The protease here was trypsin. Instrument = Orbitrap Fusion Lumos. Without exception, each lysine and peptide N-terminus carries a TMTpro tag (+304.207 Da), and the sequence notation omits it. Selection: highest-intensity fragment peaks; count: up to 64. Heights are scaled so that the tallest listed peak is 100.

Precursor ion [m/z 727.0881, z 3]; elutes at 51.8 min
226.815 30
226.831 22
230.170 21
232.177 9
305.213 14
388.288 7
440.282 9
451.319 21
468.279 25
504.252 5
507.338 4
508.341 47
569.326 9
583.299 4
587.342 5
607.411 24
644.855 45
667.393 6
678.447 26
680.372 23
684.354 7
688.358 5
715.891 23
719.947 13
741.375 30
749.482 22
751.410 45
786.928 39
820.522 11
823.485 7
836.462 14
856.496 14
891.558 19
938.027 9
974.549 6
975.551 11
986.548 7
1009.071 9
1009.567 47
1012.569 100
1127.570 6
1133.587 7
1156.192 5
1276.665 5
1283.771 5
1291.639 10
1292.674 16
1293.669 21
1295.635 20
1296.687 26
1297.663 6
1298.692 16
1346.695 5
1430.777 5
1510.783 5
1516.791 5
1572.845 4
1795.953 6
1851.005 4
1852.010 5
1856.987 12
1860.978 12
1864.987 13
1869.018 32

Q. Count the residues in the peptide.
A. It contains 13 residues.

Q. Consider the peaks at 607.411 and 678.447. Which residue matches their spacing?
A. Delta = 71.036; match: alanine (A) (residue mass 71.037).

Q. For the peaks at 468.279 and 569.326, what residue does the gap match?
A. Difference 101.047, in line with threonine (T) (residue mass 101.048).

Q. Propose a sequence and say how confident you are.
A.
1. YTGN[Deamidated]KDAAAAVGK - 0.98

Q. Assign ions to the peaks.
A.
305.213 whole tag
440.282 a_1
451.319 y_1
468.279 b_1
508.341 y_2
569.326 b_2
587.342 b_5^2
607.411 y_3
644.855 b_6^2
678.447 y_4
680.372 b_7^2
715.891 b_8^2
719.947 y_9^2
741.375 b_4
749.482 y_5
751.410 b_9^2
786.928 b_10^2
820.522 y_6
836.462 b_11^2
856.496 y_12^2
891.558 y_7
1430.777 b_8
1572.845 b_10

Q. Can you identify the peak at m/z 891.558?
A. At m/z 891.558: y_7, corresponding to the last 7 residues (AAAAVGK), charge 1+.

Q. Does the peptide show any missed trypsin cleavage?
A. The number of missed sites is 1: after K5.

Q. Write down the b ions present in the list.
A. b1, b2, b4, b5, b6, b7, b8, b9, b10 and b11.